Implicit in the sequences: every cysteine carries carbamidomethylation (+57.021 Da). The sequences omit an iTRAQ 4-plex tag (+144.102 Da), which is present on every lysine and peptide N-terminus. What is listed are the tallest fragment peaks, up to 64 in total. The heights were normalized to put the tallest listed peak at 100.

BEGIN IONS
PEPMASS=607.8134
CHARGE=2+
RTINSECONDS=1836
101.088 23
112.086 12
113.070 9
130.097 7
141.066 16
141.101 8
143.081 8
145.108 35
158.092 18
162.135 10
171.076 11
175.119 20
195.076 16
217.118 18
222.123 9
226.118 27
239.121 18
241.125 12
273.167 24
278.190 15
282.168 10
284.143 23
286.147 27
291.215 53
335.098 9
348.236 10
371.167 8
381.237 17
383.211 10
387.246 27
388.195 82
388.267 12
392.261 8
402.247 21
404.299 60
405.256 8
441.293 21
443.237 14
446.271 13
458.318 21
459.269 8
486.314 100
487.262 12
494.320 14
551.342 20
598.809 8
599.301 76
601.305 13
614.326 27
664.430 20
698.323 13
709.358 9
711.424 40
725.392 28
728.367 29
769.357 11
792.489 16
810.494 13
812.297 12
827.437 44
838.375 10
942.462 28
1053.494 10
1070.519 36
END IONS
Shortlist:
- QDVD[Dehydrated]NASLAR - very likely
Mass error: -4.2 ppm
Matched intensity: 35%
Species: Homo sapiens
Annotated peaks: 112.086 [immonium R-NH3]; 145.108 [intact tag]; 158.092 [y1-NH3]; 175.119 [y1]; 273.167 [b1]; 371.167 [b2-NH3]; 388.195 [b2]; 446.271 [y4]; 459.269 [a3]; 487.262 [b3]; 598.809 [parent-H2O²⁺]; 599.301 [parent-NH3²⁺]; 614.326 [y6-NH3]; 698.323 [b5]; 728.367 [y7]; 769.357 [b6]; 827.437 [y8]; 838.375 [b7-H2O]; 942.462 [y9]

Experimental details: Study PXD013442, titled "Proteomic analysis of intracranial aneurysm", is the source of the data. The origin of the sample is Homo sapiens. Recorded for this sample: material: brain vessel tissue; groups in itraq mix: control and three intracranial aneurysm subgroups (pooled). The proteins were cleaved with trypsin. Spectra were acquired by HCD fragmentation; the instrument was LTQ Orbitrap.